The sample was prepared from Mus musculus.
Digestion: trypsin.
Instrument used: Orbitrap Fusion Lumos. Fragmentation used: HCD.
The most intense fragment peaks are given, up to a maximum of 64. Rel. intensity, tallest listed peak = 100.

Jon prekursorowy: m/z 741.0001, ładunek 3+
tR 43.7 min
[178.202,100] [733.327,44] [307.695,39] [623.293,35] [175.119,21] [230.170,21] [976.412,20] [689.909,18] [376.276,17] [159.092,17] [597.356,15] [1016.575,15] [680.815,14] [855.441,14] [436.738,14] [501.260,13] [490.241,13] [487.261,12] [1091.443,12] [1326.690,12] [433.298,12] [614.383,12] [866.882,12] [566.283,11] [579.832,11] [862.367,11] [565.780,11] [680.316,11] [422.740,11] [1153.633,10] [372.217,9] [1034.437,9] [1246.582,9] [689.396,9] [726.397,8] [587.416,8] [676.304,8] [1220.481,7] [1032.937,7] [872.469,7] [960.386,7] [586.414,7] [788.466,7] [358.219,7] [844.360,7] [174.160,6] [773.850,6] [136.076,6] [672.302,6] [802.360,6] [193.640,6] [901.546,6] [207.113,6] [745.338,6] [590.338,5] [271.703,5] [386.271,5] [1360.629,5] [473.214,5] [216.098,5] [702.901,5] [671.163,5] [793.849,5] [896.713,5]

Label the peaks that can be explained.
y1	175.12
y3	490.24
y5	676.30
y6	733.33
y7	862.37
y8	976.41
y9	1091.44
y10	1220.48
b1	386.27
b1++	193.64
b3	614.38
b3++	307.70
b4++	372.22
b5	872.47
b5++	436.74
b6++	501.26
b7++	565.78
b8++	623.29
b9++	680.32
y3-NH3	473.21
y7-H2O	844.36
b3-NH3	597.36
b4-NH3	726.40
b5-NH3	855.44
immonium W	159.09
cleaved tag	230.17
b7++ 13C	566.28
b9++ 13C	680.82

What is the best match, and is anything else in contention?
(tmt)-RLDEEEEDNEGGEWER 99%